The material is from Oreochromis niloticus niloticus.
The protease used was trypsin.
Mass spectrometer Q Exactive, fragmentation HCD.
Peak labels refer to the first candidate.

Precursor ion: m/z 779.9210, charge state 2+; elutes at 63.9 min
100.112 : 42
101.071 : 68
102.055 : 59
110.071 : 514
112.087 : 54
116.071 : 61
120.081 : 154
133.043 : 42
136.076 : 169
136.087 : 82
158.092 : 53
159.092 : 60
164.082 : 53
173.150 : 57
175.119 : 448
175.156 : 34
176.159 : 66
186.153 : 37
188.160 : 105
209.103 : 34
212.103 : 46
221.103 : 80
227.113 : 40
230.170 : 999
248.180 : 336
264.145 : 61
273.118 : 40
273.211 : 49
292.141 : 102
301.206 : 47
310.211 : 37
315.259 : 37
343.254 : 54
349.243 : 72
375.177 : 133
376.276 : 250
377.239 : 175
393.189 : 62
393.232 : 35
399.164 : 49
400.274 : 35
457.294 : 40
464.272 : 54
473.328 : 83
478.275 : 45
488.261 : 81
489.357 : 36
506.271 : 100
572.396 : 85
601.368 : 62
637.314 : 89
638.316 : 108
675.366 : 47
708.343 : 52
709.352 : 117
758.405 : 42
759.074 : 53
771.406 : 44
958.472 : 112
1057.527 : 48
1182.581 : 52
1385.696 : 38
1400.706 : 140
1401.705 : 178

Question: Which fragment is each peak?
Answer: 175.119 is y1 | 601.368 is y5 | 377.239 is b1 | 464.272 is b2 | 958.472 is b6 | 158.092 is y1-17 | 273.118 is y2-17 | 349.243 is a1 | 771.406 is p-17^2 | 102.055 is imm E | 112.087 is imm R-17 | 120.081 is imm F | 136.076 is imm Y | 230.170 is whole tag

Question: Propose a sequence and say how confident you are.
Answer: (tmt)-FSYTTEVLVDR
Assignment confidence: 99%
Could also be: none

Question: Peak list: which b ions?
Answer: b1, b2 and b6.

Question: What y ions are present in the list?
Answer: y1 and y5.

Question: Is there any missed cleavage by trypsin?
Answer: The peptide contains none.